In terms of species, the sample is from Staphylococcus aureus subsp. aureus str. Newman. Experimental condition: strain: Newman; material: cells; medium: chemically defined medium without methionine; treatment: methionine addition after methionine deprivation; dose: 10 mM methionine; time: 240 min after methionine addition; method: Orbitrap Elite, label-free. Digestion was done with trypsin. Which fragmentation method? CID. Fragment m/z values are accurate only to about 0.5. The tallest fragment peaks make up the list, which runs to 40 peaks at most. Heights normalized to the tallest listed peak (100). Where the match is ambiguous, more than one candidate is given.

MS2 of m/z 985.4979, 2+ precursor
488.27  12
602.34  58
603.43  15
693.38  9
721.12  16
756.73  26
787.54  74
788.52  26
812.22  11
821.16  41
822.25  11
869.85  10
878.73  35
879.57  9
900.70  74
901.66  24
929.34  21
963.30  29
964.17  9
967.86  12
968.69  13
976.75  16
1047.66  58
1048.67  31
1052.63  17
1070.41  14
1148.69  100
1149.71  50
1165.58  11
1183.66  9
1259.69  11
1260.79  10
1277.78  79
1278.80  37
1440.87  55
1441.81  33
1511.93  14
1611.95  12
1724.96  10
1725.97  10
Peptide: ITDEAYETFLK(cam)NEIAR
Est. probability: 90%
Modifications: carbamidomethylation on K11
Formula: C87H136N22O30
Share of listed intensity explained: 92%
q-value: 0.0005
Protein: 5-methyltetrahydropteroyltriglutamate--homocysteine methyltransferase (metE, A6QE38)
Position in protein: 441-456
Organism: Staphylococcus aureus
Order not shown by the fragments: A15-R16
Peak assignments: 488.27 y_4; 602.34 y_5 +N; 787.54 y_6 +K(cam); 900.70 y_7 +L; 1047.66 y_8 +F; 1148.69 y_9 +T; 1277.78 y_10 +E; 1440.87 y_11 +Y; 721.12 y_11^2; 1511.93 y_12 +A; 756.73 y_12^2; 821.16 y_13^2 +E; 878.73 y_14^2 +D; 929.34 y_15^2 +T; 693.38 b_6; 1070.41 b_9 +ETF; 1183.66 b_10 +L; 1611.95 b_13 +K(cam)NE; 1724.96 b_14 +I; 1259.69 y_10-18; 812.22 y_13-18^2; 1052.63 b_9-18; 1165.58 b_10-18; 976.75 prec-18^2; 603.43 y_5 13C; 788.52 y_6 13C; 901.66 y_7 13C; 1048.67 y_8 13C; 1149.71 y_9 13C; 1260.79 y_10-18 13C; 1278.80 y_10 13C; 1441.81 y_11 13C; 1725.97 b_14 13C